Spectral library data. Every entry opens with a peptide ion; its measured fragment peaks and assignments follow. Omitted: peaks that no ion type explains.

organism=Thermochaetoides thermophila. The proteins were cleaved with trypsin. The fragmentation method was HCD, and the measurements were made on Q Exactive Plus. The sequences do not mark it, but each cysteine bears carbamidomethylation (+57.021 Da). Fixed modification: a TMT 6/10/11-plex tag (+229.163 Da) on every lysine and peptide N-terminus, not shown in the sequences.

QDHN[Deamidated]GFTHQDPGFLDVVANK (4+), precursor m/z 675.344
110.071 9 immonium H
120.080 13 immonium F
230.170 22 tag ion
363.174 8 b4(2+)
376.275 29 y1
473.255 13 b2
490.318 63 y2
522.236 10 b12(3+)
530.260 25 internal-PGFLD
544.328 8 y3-17
561.354 100 y3
610.312 9 b3
644.871 7 y10(2+)
647.296 19 b15(3+)
660.423 40 y4
696.809 9 b10-18(2+)
705.814 48 b10(2+)
725.340 15 b4
782.851 29 b12(2+)
856.385 30 b13(2+)
961.935 11 b15-17(2+)
970.441 68 b15(2+)
1019.976 9 b16(2+)
1410.617 10 b10
Chance of being right: 0.99

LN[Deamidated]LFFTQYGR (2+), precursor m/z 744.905
112.087 7 immonium R-17
120.080 35 immonium F
136.075 30 immonium Y
158.092 13 y1-17
175.118 30 y1
215.113 11 y2-17
230.113 7 internal-TQ
230.170 85 tag ion
232.140 7 y2
315.258 23 a1
343.253 30 b1
378.176 17 y3-17
395.202 9 y3
458.280 100 b2
523.260 7 y4
571.364 39 b3
624.309 13 y5
690.437 8 a4
718.433 67 b4
735.900 16 precursor-18(2+)
736.399 17 precursor-18(2+) M+1
771.378 18 y6
837.508 8 a5
865.501 44 b5
918.446 27 y7
948.539 11 b6-18
966.551 19 b6
1031.529 75 y8
1076.594 7 b7-18
1094.608 21 b7
1146.555 46 y9
Chance of being right: 0.99